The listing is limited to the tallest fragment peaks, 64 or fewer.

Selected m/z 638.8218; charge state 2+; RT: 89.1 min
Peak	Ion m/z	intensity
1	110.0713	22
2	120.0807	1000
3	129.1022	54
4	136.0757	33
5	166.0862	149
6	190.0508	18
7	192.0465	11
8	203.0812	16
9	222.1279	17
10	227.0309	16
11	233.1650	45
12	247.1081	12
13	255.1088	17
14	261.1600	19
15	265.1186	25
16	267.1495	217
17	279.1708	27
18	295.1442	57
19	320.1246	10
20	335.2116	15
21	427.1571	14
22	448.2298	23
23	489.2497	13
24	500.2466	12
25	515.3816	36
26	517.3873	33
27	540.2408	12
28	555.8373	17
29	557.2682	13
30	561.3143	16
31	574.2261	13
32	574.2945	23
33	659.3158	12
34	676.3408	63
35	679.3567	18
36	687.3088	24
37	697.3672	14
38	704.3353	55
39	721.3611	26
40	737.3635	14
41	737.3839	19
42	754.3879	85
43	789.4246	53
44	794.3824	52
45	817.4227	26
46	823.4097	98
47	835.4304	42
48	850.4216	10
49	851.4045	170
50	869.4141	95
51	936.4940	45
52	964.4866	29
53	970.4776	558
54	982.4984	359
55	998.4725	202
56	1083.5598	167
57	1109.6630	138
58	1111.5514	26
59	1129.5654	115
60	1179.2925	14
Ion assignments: [(120.0807, "Imm-F"), (166.0862, "y1"), (261.1600, "y2-H2O"), (267.1495, "a2"), (279.1708, "y2"), (295.1442, "b2"), (320.1246, "internal DGF"), (500.2466, "internal LDRD"), (679.3567, "b5"), (737.3635, "y6-NH3"), (754.3879, "y6"), (794.3824, "b6"), (823.4097, "a7"), (851.4045, "b7"), (869.4141, "y7"), (964.4866, "y8-H2O"), (970.4776, "a8"), (982.4984, "y8"), (998.4725, "b8"), (1083.5598, "a9"), (1111.5514, "b9"), (1129.5654, "y9")]
Best hit: FFLDRDGFLF (prob. 70%) or FFIDRDGFLF (prob. 25%)
Leucine and isoleucine cannot be told apart here.

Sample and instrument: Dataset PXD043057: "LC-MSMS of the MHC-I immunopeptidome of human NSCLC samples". Sample organism: Homo sapiens. Frozen tumor tissue homogenized in CHAPS lysis buffer; MHC I complexes immunoprecipitated with W6/32 antibody beads, acid-eluted, peptides desalted on C18 stage tips; label-free nanoLC-MS/MS (C18, positive mode) on Q Exactive HF or Orbitrap Exploris 480. Sample conditions: material: lung tumor tissue; clinical group: non-small cell lung carcinoma; extract: MHC class I immunoprecipitation (W6/32), eluted peptides. The peptides were measured without protease digestion.